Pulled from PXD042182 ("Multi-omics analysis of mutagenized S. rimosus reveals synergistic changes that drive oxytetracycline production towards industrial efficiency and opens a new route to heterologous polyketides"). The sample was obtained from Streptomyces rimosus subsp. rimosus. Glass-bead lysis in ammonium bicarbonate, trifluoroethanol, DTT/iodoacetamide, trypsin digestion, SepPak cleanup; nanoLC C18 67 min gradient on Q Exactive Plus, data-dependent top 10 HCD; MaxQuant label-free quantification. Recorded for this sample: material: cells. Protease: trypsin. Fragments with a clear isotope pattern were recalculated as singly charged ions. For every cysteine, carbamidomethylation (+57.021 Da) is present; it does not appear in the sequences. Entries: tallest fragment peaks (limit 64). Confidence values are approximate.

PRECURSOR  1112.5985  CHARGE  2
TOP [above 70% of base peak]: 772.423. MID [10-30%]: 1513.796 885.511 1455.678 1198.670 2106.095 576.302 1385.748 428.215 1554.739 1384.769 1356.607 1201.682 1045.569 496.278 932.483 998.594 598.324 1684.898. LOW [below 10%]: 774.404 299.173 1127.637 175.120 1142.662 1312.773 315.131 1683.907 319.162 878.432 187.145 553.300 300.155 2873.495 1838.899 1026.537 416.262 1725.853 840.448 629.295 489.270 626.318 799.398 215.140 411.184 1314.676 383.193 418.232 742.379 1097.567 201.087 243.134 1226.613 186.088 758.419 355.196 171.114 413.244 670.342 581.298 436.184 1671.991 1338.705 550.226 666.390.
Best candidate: LGQELGIEWAEIIPVSAVGDK - secure
Molecular formula: C101H162N24O32
Precursor mass error: +1.7 ppm
Cleavages seen: 16 of 20
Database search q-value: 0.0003
Species: Streptomyces rimosus
Annotated peaks: y3 = 319.16, y4 = 418.23, y5 = 489.27, y6 = 576.30, y8 = 772.42, y9 = 885.51, y10 = 998.59, y11 = 1127.64, y12 = 1198.67, y14 = 1513.80, y16 = 1683.91, b2 = 171.11, b3 = 299.17, b4 = 428.22, b6 = 598.32, b8 = 840.45, b9 = 1026.54, b10 = 1097.57, b11 = 1226.61, b6-NH3 = 581.30, internal GQ = 186.09, internal AE = 201.09, internal EL-CO = 215.14, internal EL = 243.13, internal ELG = 300.16, internal GQE = 315.13, internal PVSA = 355.20, internal ELGI = 413.24, y16 M+1 = 1684.90